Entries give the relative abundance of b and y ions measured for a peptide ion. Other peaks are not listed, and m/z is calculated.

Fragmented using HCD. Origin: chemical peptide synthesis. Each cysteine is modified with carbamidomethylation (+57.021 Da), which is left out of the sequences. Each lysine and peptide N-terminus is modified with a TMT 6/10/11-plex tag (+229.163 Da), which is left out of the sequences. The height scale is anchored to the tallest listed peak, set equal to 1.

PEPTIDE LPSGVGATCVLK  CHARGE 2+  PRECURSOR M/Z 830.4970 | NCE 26
343.2543 <1.000> (b1), 376.2757 <0.231> (y1), 489.3598 <0.077> (y2), 659.3735 <0.461> (y11^2), 683.4290 <0.077> (b5), 977.5651 <0.154> (y7), 1317.7397 <0.692> (y11)

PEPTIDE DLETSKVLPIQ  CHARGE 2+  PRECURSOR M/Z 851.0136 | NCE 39
147.0764 <0.130> (y1), 260.1605 <0.060> (y2), 345.1971 <0.400> (b1), 357.2133 <0.120> (y3), 458.2812 <0.130> (b2), 470.2973 <0.030> (y4), 566.8344 <1.000> (b6^2), 587.3238 <0.220> (b3), 616.3685 <0.950> (b7^2), 672.9106 <0.710> (b8^2)
688.3715 <0.090> (b4), 721.4370 <0.080> (b9^2), 775.4035 <0.080> (b5), 777.9790 <0.060> (b10^2), 1132.6614 <0.080> (b6), 1231.7299 <0.060> (b7), 1344.8138 <0.030> (b8)

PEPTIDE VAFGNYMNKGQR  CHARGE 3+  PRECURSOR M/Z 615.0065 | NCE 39
175.1190 <0.980> (y1), 303.1775 <0.050> (y2), 329.2386 <0.790> (b1), 359.2321 <0.070> (y4^2), 360.1990 <0.240> (y3), 400.2757 <0.660> (b2), 416.2535 <0.070> (y5^2), 481.7738 <0.070> (y6^2), 547.3442 <0.360> (b3), 563.3055 <0.250> (y7^2)
604.3656 <0.380> (b4), 620.3269 <0.120> (y8^2), 648.8376 <0.170> (y9^2), 717.4569 <0.050> (y4), 718.4086 <0.970> (b5), 722.3718 <0.360> (y10^2), 742.4102 <0.080> (b9^2), 757.8904 <1.000> (y11^2), 770.9210 <0.090> (b10^2), 831.4998 <0.140> (y5)
834.9503 <0.430> (b11^2), 881.4719 <0.330> (b6), 962.5403 <0.150> (y6), 1012.5123 <0.100> (b7), 1125.6036 <0.070> (y7), 1126.5553 <0.080> (b8), 1296.6680 <0.120> (y9), 1443.7365 <0.060> (y10), 1514.7736 <0.060> (y11)